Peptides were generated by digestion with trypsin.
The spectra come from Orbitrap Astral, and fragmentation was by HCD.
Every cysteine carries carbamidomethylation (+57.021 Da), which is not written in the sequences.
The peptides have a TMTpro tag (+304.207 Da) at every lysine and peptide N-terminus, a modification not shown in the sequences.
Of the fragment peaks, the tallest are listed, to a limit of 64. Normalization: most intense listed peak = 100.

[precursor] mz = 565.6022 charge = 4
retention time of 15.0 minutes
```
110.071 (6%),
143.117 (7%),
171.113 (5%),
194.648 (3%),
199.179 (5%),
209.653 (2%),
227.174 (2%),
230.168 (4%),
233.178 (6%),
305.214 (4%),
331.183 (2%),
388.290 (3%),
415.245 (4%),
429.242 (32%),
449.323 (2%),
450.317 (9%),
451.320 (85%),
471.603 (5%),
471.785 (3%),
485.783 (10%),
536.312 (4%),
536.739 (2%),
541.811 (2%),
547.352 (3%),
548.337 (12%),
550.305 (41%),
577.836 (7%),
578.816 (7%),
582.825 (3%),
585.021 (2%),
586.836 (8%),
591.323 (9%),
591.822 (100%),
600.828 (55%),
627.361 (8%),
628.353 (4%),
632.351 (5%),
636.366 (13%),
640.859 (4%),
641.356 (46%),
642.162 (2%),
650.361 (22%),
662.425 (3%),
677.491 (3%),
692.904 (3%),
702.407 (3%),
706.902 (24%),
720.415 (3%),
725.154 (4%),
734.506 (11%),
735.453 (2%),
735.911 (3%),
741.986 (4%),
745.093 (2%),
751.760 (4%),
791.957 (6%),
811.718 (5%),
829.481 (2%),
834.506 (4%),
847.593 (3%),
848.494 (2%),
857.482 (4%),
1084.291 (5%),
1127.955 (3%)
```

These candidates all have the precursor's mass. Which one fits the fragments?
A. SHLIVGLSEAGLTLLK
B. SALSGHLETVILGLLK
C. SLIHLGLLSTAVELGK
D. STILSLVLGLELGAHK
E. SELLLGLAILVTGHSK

B
Matching the b and y ions to the spectrum gives 4 for A, 14 for B, 1 for C, 1 for D and 1 for E.

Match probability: 0.99
Peak labels: {"591.822": "b9-H2O++", "451.320": "y1", "600.828": "b9++", "641.356": "b10-H2O++", "550.305": "b8++", "429.242": "b6++", "706.902": "b11++", "650.361": "b10++", "734.506": "y4", "485.783": "b7++", "143.117": "int LG-CO", "791.957": "b13++", "110.071": "immonium H", "199.179": "int IL-CO", "171.113": "int LG", "857.482": "b6", "305.214": "tag ion", "702.407": "b5-H2O", "677.491": "y3", "720.415": "b5", "847.593": "y5", "227.174": "int IL", "848.494": "b14++", "829.481": "a6"}